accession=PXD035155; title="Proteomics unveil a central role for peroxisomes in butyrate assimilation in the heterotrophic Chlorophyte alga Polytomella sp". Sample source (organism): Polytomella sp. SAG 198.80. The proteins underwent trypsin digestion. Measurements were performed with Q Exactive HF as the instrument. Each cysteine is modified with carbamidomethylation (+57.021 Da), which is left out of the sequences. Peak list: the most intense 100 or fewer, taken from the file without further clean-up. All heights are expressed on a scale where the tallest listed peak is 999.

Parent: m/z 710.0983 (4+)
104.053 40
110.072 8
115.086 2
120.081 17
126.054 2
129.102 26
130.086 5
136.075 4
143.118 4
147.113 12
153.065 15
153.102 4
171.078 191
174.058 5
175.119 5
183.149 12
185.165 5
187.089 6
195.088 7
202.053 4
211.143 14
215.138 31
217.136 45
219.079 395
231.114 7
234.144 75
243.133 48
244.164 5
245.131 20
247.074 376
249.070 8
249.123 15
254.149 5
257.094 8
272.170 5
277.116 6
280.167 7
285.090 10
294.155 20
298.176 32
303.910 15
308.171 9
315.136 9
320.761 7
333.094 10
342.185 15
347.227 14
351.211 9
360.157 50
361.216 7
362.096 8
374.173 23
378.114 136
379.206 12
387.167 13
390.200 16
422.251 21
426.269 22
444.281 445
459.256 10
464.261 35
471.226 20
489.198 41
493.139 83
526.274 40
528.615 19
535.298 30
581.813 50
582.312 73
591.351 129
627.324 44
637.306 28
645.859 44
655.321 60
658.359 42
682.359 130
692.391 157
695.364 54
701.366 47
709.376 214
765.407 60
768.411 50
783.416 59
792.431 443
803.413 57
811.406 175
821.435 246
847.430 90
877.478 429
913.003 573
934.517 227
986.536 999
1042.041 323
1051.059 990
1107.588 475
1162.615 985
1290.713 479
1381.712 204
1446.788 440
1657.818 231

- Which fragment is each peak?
  147.11 -> y1 | 234.14 -> y2 | 347.23 -> y3 | 444.28 -> y4 | 591.35 -> y5 | 692.39 -> y6 | 821.44 -> y7 | 934.52 -> y8 | 1162.62 -> y10 | 581.81 -> y10(2+) | 1290.71 -> y11 | 645.86 -> y11(2+) | 1446.79 -> y13 | 792.43 -> y14(2+) | 528.62 -> y14(3+) | 877.48 -> y16(2+) | 913.00 -> y17(2+) | 986.54 -> y18(2+) | 1051.06 -> y19(2+) | 1107.59 -> y20(2+) | 247.07 -> b2 | 378.11 -> b3 | 493.14 -> b4 | 129.10 -> y1-H2O | 130.09 -> y1-NH3 | 426.27 -> y4-H2O | 459.26 -> y8-NH3(2+) | 783.42 -> y14-H2O(2+) | 1042.04 -> y19-H2O(2+) | 219.08 -> a2 | 183.15 -> internal-PL-CO | 195.09 -> internal-HG | 211.14 -> internal-PL | 215.14 -> internal-LE-CO | 217.14 -> internal-ML-CO | 231.11 -> internal-TF-H2O | 243.13 -> internal-LE | 245.13 -> internal-ML | 249.12 -> internal-TF | 277.12 -> internal-EF | 280.17 -> internal-PLS-H2O | 294.16 -> internal-HGV | 298.18 -> internal-PLS | 308.17 -> internal-GLH | 342.19 -> internal-PMI | 360.16 -> internal-DML | 374.17 -> internal-MLE | 379.21 -> internal-AGLH | 390.20 -> internal-LEF | 422.25 -> internal-HGVK | 471.23 -> internal-PMIE | 489.20 -> internal-DMLE | 104.05 -> Imm-M | 110.07 -> Imm-H | 120.08 -> Imm-F | 582.31 -> y10(2+) 13C

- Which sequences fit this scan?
  DMMDMLEFAGLHGVKPMIETFPLSK (almost certain)

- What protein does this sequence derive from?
  Enoyl reductase (ER) domain-containing protein (PPAR00522_LOCUS15430, A0A7S0VAU5, Polytomella parva), residues 375 to 399.

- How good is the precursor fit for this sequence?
  Against the calculated m/z of 710.0991, the error is -1.1 ppm.